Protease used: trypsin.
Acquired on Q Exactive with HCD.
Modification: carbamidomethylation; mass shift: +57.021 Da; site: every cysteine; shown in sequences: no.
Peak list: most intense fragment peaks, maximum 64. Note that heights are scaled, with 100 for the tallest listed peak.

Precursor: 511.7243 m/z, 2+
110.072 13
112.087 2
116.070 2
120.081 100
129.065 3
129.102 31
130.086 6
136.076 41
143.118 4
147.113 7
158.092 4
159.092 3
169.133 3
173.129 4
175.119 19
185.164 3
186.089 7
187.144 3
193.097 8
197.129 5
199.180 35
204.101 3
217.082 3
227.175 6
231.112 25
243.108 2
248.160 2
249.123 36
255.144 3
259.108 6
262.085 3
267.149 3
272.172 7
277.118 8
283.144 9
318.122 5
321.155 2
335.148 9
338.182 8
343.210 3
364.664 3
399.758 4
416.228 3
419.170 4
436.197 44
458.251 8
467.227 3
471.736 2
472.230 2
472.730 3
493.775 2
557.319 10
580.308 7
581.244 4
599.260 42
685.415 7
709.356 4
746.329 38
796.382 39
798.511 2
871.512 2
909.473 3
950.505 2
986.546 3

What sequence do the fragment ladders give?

For precursor m/z 511.7243 and charge 2+: neutral mass 1021.434 Da.

y series (read from the C-terminus; start 19.018, water plus a proton):
y1 175.119: +156.101 = R
y2 335.148: +160.029 = C(+57.02)
y3 436.197: +101.049 = T
y4 599.260: +163.063 = Y
y5 746.329: +147.069 = F
Gap from the last y ion to MH+: 276.11 = a gap that could be E + F

From these steps alone: [276.11]FYTCR.

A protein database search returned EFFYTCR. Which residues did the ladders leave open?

Gap 276.11 -> EF (276.111)
The whole peptide comes to 1021.433 Da, against 1021.434 measured.

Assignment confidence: 99%
Peak annotations: 112.09 -> immonium R-NH3, 120.08 -> immonium F, 136.08 -> immonium Y, 158.09 -> y1-NH3, 175.12 -> y1, 249.12 -> a2, 259.11 -> b2-H2O, 262.09 -> TC internal, 277.12 -> b2, 318.12 -> y2-NH3, 335.15 -> y2, 364.66 -> y5-H2O++, 419.17 -> y3-NH3, 436.20 -> y3, 581.24 -> y4-H2O, 599.26 -> y4, 746.33 -> y5
Apparently also in the isolation window: GYKHTLNQIDSVKVWPR [z=4] - 272.17 -> y2, 458.25 -> y3, 557.32 -> y4, 685.42 -> y5, 871.51 -> y7, 986.55 -> y8